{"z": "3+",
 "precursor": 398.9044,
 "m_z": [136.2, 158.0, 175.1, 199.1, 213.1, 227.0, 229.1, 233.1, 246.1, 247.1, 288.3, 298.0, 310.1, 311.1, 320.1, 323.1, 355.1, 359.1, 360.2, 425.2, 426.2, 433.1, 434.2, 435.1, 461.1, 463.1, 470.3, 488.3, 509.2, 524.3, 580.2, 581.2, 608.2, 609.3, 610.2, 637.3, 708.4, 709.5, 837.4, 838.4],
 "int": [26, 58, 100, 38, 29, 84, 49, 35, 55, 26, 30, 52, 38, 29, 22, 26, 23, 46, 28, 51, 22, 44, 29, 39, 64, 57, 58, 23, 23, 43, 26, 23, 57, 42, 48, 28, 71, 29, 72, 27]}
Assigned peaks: 175.1 is y1, 288.3 is y2, 425.2 is y3, 524.3 is y4, 637.3 is y5, 708.4 is y6, 837.4 is y7, 233.1 is a2, 213.1 is y3^2 or y5^3, 355.1 is y6^2 or y9-H2O^3, 709.5 is y6 isotope, 838.4 is y7 isotope
Top candidate: LFPEALVHLR
How sure: 0.99
Modifications: none; Elemental formula: C57H91N15O13; Error: -0.6 ppm; Explained intensity: 32%; Bond coverage: 7 of 9; Stretches of unproven order: L1-P3

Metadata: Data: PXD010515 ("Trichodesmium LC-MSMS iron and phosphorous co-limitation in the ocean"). The analysed material came from Trichodesmium erythraeum IMS101. Conditions of this sample: strain: IMS101. The sample was digested using trypsin. These spectra were measured on Orbitrap Fusion. Low-resolution MS/MS; allow 0.5 m/z on fragment masses.